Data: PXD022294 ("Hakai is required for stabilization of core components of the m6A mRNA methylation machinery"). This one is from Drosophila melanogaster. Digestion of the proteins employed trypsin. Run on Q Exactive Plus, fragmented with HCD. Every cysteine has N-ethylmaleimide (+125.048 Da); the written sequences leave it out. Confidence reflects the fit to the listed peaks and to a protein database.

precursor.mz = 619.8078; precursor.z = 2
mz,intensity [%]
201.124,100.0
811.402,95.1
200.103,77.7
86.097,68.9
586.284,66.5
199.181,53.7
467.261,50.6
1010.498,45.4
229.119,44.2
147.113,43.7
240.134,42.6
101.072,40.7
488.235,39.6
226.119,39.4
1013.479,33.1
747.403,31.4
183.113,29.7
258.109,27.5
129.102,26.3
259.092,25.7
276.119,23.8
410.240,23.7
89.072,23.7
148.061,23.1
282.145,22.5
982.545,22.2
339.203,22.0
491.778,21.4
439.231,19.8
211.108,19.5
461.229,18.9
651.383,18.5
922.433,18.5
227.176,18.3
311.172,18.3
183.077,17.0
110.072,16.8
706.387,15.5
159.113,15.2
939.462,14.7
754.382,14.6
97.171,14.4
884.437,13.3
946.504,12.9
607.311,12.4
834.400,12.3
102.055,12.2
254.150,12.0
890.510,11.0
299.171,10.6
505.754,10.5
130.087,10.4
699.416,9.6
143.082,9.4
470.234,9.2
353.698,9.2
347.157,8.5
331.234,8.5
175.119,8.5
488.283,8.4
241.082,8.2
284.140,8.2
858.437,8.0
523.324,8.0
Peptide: EVAQGFM(ox)EAIK
ID confidence: firm
Precursor error: -0.2 ppm
Explained intensity: 43%
Cleavages seen: 7 of 10
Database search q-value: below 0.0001
From protein: E3 SUMO-protein ligase RanBP2 (Nup358, A0A0B4K7J2)
Protein's organism: Drosophila melanogaster
Neutral mass: 1237.601 Da
Interpreted peaks: 147.113 (y1) | 331.234 (y3) | 607.311 (y5) | 754.382 (y6) | 811.402 (y7) | 939.462 (y8) | 470.234 (y8 2+) | 1010.498 (y9) | 505.754 (y9 2+) | 229.119 (b2) | 129.102 (y1-H2O) | 130.087 (y1-NH3) | 747.403 (y7-CH4SO) | 922.433 (y8-NH3) | 461.229 (y8-H2O 2+) | 946.504 (y9-CH4SO) | 211.108 (b2-H2O) | 282.145 (b3-H2O) | 102.055 (a1) | 201.124 (a2) | 299.171 (VAQ internal) | 86.097 (Imm-L/I) | 101.072 (Imm-Q)
Probable second peptide in the scan: LAPQLQPAAAQE (2+), giving 148.061 (y1) | 276.119 (y2) | 347.157 (y3) | 410.240 (b4) | 523.324 (b5) | 586.284 (y6) | 651.383 (b6) | 890.510 (b9)